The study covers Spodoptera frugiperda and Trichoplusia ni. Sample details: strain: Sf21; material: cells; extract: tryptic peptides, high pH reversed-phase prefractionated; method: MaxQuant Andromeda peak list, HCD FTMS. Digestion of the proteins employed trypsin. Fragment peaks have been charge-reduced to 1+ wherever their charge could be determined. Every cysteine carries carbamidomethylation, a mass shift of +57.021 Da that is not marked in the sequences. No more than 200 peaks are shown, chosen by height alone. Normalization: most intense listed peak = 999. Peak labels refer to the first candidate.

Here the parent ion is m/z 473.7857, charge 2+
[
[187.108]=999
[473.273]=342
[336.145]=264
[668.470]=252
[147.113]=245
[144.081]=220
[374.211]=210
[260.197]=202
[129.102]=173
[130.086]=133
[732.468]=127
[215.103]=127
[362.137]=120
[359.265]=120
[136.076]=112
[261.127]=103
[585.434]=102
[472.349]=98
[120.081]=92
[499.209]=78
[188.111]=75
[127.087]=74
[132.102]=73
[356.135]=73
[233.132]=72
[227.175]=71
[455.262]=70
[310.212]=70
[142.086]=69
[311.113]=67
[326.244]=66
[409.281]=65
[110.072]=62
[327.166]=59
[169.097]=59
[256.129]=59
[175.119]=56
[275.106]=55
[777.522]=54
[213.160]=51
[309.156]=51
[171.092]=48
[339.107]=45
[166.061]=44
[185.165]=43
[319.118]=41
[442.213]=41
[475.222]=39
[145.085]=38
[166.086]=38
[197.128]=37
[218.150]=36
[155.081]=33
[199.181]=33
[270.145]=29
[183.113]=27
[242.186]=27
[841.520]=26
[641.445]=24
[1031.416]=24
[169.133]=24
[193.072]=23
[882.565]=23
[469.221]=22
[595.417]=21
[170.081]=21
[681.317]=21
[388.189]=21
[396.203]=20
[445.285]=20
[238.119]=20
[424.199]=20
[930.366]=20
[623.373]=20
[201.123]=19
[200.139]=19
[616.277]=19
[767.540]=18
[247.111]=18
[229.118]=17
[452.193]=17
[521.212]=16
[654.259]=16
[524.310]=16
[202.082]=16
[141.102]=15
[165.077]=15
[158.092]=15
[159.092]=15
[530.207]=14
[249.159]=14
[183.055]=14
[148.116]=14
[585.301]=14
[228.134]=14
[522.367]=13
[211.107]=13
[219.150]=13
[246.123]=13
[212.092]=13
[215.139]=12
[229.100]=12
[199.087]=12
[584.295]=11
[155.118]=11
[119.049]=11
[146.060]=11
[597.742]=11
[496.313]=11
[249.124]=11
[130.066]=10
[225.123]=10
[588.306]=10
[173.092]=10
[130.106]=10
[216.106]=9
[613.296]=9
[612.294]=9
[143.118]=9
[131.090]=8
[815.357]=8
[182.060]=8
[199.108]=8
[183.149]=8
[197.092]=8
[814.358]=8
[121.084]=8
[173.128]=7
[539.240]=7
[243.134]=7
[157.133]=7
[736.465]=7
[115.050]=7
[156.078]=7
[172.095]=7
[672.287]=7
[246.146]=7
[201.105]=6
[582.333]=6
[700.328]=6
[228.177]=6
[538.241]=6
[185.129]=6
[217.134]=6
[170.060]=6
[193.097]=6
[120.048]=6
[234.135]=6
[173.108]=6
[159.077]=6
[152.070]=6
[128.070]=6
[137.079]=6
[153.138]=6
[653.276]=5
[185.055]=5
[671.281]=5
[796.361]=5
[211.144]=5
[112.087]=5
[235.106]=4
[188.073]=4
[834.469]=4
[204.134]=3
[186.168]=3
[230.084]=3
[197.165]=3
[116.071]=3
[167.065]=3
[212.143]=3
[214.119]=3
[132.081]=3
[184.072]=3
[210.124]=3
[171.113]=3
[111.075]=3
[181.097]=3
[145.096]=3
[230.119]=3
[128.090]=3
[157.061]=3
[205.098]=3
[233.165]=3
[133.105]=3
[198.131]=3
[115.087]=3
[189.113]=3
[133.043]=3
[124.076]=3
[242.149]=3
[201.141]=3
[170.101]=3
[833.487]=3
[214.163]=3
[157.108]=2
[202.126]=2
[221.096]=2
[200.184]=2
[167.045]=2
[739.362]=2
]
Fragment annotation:
129.102 → y1-H2O
130.086 → y1-NH3
130.106 → y1-H2O M+1
131.090 → y1-NH3 M+1
147.113 → y1
148.116 → y1 M+1
187.108 → a2
188.111 → a2 M+1
189.113 → a2 M+2
197.092 → b2-H2O
215.103 → b2
216.106 → b2 M+1
242.186 → y2-H2O
260.197 → y2
326.244 → internal ILV
359.265 → y3
362.137 → b3
374.211 → internal M[+15.9949]IL
524.310 → b5-CH4SO
585.434 → y5
588.306 → b5
623.373 → b6-CH4SO
668.470 → y6-CH4SO
732.468 → y6
736.465 → b7-CH4SO
767.540 → y7-CH4SO
Proposed peptide: DVM[+15.9949]ILVLK
How sure: 98%
PTMs: oxidation on M3; Calculated mass: 945.5569 Da; Precursor mass error: -0.0 ppm; Intensity explained: 42%; Bond coverage: 5 of 7; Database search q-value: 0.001; Stretches of unproven order: D1-V2